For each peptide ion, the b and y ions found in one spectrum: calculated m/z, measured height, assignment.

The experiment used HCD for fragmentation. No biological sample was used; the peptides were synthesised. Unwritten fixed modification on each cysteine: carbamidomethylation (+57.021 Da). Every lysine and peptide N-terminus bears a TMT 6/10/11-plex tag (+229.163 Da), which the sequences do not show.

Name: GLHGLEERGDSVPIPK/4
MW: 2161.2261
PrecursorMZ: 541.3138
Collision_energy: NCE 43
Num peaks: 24
237.168 14 y2++
269.171 6 b3++
287.192 4 b1
297.682 6 b4++
354.224 2 b5++
376.276 27 y1
400.276 12 b2
418.745 2 b6++
431.896 8 b10+++
460.907 6 b11+++
473.328 100 y2
483.266 2 b7++
537.335 4 b3
561.317 3 b8++
586.413 2 y3
594.356 2 b4
647.341 46 b10++
683.465 2 y4
690.857 50 b11++
707.440 1 b5
740.391 17 b12++
788.918 2 b13++
836.483 3 b6
965.525 1 b7

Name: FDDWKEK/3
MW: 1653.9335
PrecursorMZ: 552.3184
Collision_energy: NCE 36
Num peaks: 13
376.276 17 y1
377.239 5 b1
431.792 5 y3++
492.266 22 b2
505.318 11 y2
524.831 100 y4++
575.818 4 b5++
582.345 26 y5++
607.292 64 b3
639.858 14 y6++
640.340 13 b6++
793.372 2 b4
862.576 1 y3

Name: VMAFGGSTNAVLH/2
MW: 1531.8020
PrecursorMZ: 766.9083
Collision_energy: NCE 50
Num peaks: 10
156.077 100 y1
269.161 8 y2
329.239 47 b1
460.279 44 b2
531.316 53 b3
678.385 13 b4
735.406 10 b5
792.428 11 b6
879.460 4 b7
1094.550 1 b9

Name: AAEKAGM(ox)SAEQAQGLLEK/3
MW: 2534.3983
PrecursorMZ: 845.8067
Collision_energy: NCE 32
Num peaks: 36
301.207 16 b1
372.244 7 b2
376.276 65 y1
429.776 11 b4++
458.787 3 y6++
465.295 9 b5++
493.805 7 b6++
494.305 3 y7++
501.287 11 b3
505.318 61 y2
558.335 4 y8++
567.323 13 b7++
610.839 13 b8++
618.402 67 y3
646.358 20 b9++
710.879 46 b10++
731.486 22 y4
774.908 62 b11++
775.408 33 y12++
788.508 100 y5
810.427 50 b12++
858.545 6 b4
874.456 48 b13++
902.967 33 b14++
916.567 40 y6
929.582 4 b5
959.509 15 b15++
987.604 38 y7
1016.051 9 b16++
1018.067 5 y15++
1080.572 7 b17++
1115.662 14 y8
1118.106 4 y17++
1244.705 7 y9
1315.742 7 y10
1402.774 4 y11